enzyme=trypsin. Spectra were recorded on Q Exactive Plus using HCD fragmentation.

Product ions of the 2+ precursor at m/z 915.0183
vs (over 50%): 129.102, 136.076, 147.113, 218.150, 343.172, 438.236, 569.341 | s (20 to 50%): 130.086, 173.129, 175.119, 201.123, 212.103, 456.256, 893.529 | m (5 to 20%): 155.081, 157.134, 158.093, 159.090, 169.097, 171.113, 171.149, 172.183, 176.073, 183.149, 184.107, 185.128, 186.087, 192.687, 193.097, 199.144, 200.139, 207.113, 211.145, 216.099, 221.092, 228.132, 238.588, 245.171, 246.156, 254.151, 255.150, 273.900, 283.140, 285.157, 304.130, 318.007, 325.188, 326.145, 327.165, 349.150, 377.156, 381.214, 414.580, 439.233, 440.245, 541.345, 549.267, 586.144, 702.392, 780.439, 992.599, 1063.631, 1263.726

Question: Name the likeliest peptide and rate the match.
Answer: RADLIPNLVATVQGYAK (0.99)

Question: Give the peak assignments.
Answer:
- y1-H2O, 129.102
- y1-NH3, 130.086
- imm. Y, 136.076
- y1, 147.113
- QG-CO internal, 158.093
- VA internal, 171.113
- IP-CO internal, 183.149
- PN-CO internal, 184.107
- QG internal, 186.087
- GY-CO internal, 193.097
- y2-H2O, 200.139
- y2-NH3, 201.123
- IP internal, 211.145
- PN internal, 212.103
- y2, 218.150
- GY internal, 221.092
- VQG internal, 285.157
- IPN internal, 325.188
- b3-NH3, 326.145
- b3, 343.172
- QGY internal, 349.150
- y3, 381.214
- y4, 438.236
- b4-NH3, 439.233
- b4, 456.256
- a5, 541.345
- y5-NH3, 549.267
- b5, 569.341
- b7, 780.439
- b8, 893.529
- b9, 992.599
- b10, 1063.631

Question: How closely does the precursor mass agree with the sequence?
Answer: The m/z should be 915.0176 in theory, so the error is +0.7 ppm.

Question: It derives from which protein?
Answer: LemA family protein (LMG27198_11350, A0A9W6GSA1, Methylocystis echinoides), residues 49 to 65.

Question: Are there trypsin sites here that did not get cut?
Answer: 1; cleavage was missed after R1.